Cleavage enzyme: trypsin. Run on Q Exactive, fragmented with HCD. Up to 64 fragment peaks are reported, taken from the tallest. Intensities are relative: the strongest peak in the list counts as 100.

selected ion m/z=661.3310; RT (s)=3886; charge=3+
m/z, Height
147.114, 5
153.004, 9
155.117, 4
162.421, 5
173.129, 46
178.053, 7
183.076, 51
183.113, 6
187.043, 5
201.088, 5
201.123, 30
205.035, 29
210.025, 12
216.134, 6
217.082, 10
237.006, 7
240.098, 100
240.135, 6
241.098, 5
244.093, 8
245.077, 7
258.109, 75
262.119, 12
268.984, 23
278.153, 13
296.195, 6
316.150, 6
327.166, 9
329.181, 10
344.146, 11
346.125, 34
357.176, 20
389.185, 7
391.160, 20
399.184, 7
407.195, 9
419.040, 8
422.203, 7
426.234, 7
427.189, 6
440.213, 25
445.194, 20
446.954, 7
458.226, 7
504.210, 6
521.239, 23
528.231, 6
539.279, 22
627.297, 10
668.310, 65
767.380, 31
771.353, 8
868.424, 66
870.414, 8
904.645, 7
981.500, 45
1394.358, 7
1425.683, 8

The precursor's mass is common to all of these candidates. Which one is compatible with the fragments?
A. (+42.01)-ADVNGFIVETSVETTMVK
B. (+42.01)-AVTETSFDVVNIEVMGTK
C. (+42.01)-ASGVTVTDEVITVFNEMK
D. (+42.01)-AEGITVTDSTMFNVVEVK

Option: C; peptide: (+42.01)-ASGVTVTDEVITVFNEMK. b and y ions matched in the spectrum: 1 for A, 1 for B, 13 for C and 1 for D.

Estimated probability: 0.99
Marked peaks:
b3-H2O	240.098
b3	258.109
y7	868.424
y5	668.310
b2-H2O	183.076
VT-CO internal	173.129
y8	981.500
TDE internal	346.125
y6	767.380
VT internal	201.123
b5-H2O	440.213
y4	521.239
b6-H2O	539.279
VTDE internal	445.194
b4	357.176
FNE internal	391.160
y2	278.153
FN internal	262.119
DEV internal	344.146
TD internal	217.082
a4	329.181
y3	407.195
y12	1425.683
NE internal	244.093
b5	458.226
DE internal	245.077
y3-H2O	389.185
VTD internal	316.150
VT-H2O internal	183.113
y4-NH3	504.210
b3-H2O isotope	241.098
y1	147.114
b2	201.088